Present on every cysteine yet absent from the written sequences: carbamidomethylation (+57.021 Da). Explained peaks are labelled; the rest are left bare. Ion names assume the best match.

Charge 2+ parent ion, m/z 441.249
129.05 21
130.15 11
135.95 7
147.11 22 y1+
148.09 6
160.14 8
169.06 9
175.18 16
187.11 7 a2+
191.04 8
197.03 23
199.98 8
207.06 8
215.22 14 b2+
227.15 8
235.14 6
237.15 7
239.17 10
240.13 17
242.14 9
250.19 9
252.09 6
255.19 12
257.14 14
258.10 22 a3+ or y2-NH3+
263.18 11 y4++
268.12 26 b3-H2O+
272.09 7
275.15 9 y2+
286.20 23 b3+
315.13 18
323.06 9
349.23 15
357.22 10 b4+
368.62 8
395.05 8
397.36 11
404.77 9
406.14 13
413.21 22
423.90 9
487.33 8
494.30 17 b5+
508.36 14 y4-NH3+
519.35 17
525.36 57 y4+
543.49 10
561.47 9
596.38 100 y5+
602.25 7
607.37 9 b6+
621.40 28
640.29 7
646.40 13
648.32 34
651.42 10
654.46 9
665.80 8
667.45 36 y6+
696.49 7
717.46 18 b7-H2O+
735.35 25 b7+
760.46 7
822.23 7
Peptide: [+42.0106]-ATAAHLQK (0.98)
Modified residues: acetylation on the N-terminus | Explained intensity: 44% | Neutral mass: 880.483 Da

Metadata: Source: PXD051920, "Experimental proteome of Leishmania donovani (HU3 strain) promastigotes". Source species: Leishmania donovani. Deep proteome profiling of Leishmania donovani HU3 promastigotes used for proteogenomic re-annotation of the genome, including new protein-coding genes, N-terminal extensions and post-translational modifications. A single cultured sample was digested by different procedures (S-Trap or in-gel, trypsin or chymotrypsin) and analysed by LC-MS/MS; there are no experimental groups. Recorded for this sample: strain: HU3; material: promastigote cells; time: mid-logarithmic growth phase; medium: RPMI with 10% fetal bovine serum and hemin. Enzyme used for proteolysis: trypsin. Mass spectrometer: LTQ Orbitrap Velos. Fragment masses are of low resolution, good to about 0.5 m/z.